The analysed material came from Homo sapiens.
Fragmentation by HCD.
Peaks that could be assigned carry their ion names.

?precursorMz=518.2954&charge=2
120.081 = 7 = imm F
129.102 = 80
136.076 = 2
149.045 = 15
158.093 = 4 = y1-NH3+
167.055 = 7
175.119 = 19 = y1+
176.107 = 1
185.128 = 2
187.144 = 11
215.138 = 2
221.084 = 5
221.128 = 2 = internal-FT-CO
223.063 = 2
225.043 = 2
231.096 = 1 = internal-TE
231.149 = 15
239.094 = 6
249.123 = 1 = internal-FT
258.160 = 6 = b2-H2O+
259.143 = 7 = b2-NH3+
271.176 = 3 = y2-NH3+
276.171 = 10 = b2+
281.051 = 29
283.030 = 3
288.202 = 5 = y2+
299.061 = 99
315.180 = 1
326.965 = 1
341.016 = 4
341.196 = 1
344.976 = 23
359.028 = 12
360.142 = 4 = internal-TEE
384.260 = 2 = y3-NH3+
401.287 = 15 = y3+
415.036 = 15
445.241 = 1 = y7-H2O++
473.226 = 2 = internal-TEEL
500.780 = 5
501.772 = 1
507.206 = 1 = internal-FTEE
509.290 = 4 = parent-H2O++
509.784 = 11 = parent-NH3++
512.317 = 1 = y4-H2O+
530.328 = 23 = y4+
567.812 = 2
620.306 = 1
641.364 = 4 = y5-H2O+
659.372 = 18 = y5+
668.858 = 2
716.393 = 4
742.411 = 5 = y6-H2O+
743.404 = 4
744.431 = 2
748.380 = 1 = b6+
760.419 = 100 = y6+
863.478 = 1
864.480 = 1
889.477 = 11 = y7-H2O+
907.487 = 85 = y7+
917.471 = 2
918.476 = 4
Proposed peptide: KFTEELLR
Estimated probability: 99%
PTMs: none; Molecular formula: C47H78N12O14; Theoretical neutral mass: 1034.5760 Da; Bond coverage: 7 of 7; Source protein: Uncharacterized protein C8orf74 (C8orf74, Q6P047); Species: Homo sapiens; Measured neutral mass: 1034.576 Da